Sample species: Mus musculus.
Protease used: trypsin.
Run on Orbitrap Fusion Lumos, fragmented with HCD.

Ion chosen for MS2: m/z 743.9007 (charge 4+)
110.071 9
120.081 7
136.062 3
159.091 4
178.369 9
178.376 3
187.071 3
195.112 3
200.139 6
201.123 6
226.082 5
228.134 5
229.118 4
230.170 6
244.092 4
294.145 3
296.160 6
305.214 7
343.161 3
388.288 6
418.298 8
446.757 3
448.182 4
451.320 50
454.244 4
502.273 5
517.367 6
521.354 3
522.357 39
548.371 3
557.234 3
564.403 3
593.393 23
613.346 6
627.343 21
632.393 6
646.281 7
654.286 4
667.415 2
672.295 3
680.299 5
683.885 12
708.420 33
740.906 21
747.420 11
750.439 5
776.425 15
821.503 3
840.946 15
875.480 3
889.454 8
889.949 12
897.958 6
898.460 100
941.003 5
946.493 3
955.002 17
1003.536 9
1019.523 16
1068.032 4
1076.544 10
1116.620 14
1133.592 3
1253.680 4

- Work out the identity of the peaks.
  451.320 -> y1 +K[TMTpro]; 522.357 -> y2 +A; 593.393 -> y3 +A; 708.420 -> y4 +D; 821.503 -> y5 +L; 418.298 -> b1 +[TMTpro]-L; 517.367 -> b2 +V; 632.393 -> b3 +D; 747.420 -> b4 +D; 875.480 -> b5 +Q; 1003.536 -> b6 +Q; 1116.620 -> b7 +L; 1253.680 -> b8 +H; 627.343 -> b8²⁺; 683.885 -> b9²⁺ +L; 740.906 -> b10²⁺ +N; 776.425 -> b11²⁺ +A; 840.946 -> b12²⁺ +E; 898.460 -> b13²⁺ +D; 955.002 -> b14²⁺ +I; 1019.523 -> b15²⁺ +E; 1076.544 -> b16²⁺ +N; 889.454 -> b13-H2O²⁺; 889.949 -> b13-NH3²⁺; 946.493 -> b14-NH3²⁺; 1068.032 -> b16-NH3²⁺; 187.071 -> int. DA; 200.139 -> int. LN-CO; 201.123 -> int. DI-CO; 228.134 -> int. LN; 229.118 -> int. DI; 244.092 -> int. DQ; 343.161 -> int. NLD; 110.071 -> imm. H; 305.214 -> intact tag

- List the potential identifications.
  [TMTpro]-LVDDQQLHLNAEDIENLDAAK[TMTpro] - 99%